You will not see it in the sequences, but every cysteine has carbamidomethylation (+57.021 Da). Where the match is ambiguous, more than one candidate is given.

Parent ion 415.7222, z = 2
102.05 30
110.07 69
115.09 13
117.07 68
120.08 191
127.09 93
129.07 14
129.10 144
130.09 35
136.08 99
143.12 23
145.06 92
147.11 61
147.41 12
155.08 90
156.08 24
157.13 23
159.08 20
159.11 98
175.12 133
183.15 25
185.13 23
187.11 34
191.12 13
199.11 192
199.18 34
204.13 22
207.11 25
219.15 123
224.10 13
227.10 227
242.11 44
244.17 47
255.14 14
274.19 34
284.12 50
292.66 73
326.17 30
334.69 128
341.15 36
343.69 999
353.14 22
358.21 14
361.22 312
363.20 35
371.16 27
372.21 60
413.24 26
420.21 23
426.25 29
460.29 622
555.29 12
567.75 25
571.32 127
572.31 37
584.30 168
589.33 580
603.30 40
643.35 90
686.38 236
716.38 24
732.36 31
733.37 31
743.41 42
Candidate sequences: {"SGPEVSVR": 0.99}
Elemental formula: C34H59N11O13
Calculated monoisotopic mass: 829.4294 Da
Explained intensity: 73%
Bonds covered: 7 of 7
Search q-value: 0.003
Specificity: one end was not made by the enzyme
Residues the ladder does not order: none
Identified fragments:
| m/z | ion |
|---|---|
| 343.69 | y6^2 |
| 460.29 | y4 |
| 589.33 | y5 |
| 361.22 | y3 |
| 686.38 | y6 |
| 227.10 | internal PE |
| 199.11 | internal PE-CO |
| 175.12 | y1 |
| 334.69 | y6-H2O^2 |
| 571.32 | y5-H2O |
| 159.11 | internal VS-CO |
| 127.09 | internal GP-CO |
| 145.06 | b2 |
| 155.08 | internal GP |
| 117.07 | a2 |
| 372.21 | y7^2 |
| 284.12 | internal GPE |
| 242.11 | b3 |
| 743.41 | y7 |
| 572.31 | y5-H2O M+1 |
| 363.20 | y7-H2O^2 |
| 187.11 | internal VS |
| 274.19 | y2 |
| 326.17 | internal PEV |
| 102.05 | imm. E |
| 371.16 | b4 |
| 353.14 | b4-H2O |
| 224.10 | b3-H2O |

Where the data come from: Sample details: run type: standard; material: synthetic tryptic peptide pool. Fragment spectra were generated by HCD and measured on Orbitrap Fusion ETD. No biological sample was used; the peptides were synthesised.